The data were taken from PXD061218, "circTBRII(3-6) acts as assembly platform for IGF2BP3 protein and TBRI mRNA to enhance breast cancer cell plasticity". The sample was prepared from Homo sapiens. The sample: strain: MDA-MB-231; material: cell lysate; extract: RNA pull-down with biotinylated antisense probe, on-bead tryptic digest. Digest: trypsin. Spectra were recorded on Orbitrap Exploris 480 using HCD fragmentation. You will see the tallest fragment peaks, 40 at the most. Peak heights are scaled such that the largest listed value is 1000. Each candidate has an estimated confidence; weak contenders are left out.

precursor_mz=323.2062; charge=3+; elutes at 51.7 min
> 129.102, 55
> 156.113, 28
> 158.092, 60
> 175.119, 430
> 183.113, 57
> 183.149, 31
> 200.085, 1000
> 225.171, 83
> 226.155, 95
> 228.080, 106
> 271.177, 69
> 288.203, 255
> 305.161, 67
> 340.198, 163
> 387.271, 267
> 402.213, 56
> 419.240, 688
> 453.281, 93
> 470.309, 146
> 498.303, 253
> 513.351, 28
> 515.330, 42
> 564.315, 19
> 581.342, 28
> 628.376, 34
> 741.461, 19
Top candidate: KPNLQVLR
Assignment confidence: near certain, 99%
Mods: none | Elemental formula: C43H78N14O11 | Theoretical neutral mass: 966.5974 Da | Mass error: -0.7 ppm | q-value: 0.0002 | Observed mass: 966.597 Da | Cleavage: one end was not made by the enzyme
Explained peaks:
> 129.102, 55 = none
> 156.113, 28 = none
> 158.092, 60 = y1-NH3
> 175.119, 430 = y1
> 183.113, 57 = none
> 183.149, 31 = none
> 200.085, 1000 = none
> 225.171, 83 = none
> 226.155, 95 = b2
> 228.080, 106 = none
> 271.177, 69 = y2-NH3
> 288.203, 255 = y2
> 305.161, 67 = none
> 340.198, 163 = b3
> 387.271, 267 = y3
> 402.213, 56 = none
> 419.240, 688 = none
> 453.281, 93 = b4
> 470.309, 146 = none
> 498.303, 253 = y4-NH3
> 513.351, 28 = none
> 515.330, 42 = y4
> 564.315, 19 = b5-NH3
> 581.342, 28 = b5
> 628.376, 34 = none
> 741.461, 19 = none